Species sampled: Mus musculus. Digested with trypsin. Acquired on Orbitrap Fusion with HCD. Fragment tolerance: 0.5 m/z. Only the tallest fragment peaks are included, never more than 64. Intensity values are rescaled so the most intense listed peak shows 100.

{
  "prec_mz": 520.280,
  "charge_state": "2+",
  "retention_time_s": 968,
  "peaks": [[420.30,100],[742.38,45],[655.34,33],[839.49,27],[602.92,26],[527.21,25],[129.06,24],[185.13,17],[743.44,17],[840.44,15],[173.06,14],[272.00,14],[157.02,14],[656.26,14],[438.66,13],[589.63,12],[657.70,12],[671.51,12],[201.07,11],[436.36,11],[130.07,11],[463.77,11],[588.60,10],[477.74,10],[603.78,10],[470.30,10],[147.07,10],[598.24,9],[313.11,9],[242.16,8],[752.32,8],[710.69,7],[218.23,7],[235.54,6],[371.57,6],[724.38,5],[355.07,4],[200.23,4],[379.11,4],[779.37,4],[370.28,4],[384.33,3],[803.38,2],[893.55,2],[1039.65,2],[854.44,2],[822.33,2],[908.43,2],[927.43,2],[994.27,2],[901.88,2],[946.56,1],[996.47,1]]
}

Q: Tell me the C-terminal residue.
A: Arginine, symbol R.

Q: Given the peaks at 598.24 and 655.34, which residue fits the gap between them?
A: The residue mass of glycine (G) is 57.02, which matches the gap of 57.10.

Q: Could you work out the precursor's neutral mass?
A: Result 1038.545 Da; calc: (m/z − 1.00728) × 2.

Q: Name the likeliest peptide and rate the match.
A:
1. LSPSGAGPTPR (99%)

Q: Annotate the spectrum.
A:
| m/z | ion |
|---|---|
| 420.30 | y9++ |
| 742.38 | y8 |
| 655.34 | y7 |
| 839.49 | y9 |
| 527.21 | y5 |
| 743.44 | y8 13C |
| 840.44 | y9 13C |
| 173.06 | a2 |
| 272.00 | y2 |
| 157.02 | y1-H2O |
| 656.26 | y7 13C |
| 201.07 | b2 |
| 463.77 | y10++ |
| 470.30 | y4 |
| 598.24 | y6 |
| 371.57 | y8++ |
| 724.38 | y8-H2O |
| 908.43 | y10-H2O |

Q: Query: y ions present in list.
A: y2, y4, y5, y6, y7, y8, y9 and y10.